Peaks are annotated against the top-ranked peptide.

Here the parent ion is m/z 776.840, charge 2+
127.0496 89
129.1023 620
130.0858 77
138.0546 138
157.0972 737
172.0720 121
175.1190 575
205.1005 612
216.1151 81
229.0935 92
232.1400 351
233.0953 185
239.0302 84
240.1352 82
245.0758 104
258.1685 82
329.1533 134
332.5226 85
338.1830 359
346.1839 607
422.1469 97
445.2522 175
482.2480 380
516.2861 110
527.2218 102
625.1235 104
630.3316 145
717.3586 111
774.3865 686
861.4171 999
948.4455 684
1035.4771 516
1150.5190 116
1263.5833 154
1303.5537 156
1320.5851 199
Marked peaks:
| m/z | ion |
|---|---|
| 175.1190 | y1 |
| 232.1400 | y2 |
| 346.1839 | y3 |
| 445.2522 | y4 |
| 516.2861 | y5 |
| 630.3316 | y6 |
| 717.3586 | y7 |
| 774.3865 | y8 |
| 861.4171 | y9 |
| 948.4455 | y10 |
| 1035.4771 | y11 |
| 1263.5833 | y13 |
| 1320.5851 | y14 |
| 233.0953 | b2 |
| 329.1533 | y3-NH3 |
| 205.1005 | a2 |
| 172.0720 | internal GN |
| 229.0935 | internal NN |
Interpretation: TMGNNSSSGSNAVNGR (confident, 99%)
Modified residues: none | Elemental formula: C57H97N23O26S | Intensity explained: 65% | Bond coverage: 13 of 15 | Protein: Protease complex-associated polypeptide (prcA, F7ITJ4)

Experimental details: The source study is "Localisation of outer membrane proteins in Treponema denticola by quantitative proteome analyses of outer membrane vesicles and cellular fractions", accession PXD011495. The sample was prepared from Treponema denticola ATCC 35405. Digestion: trypsin. Tandem mass spectra were obtained on Q Exactive.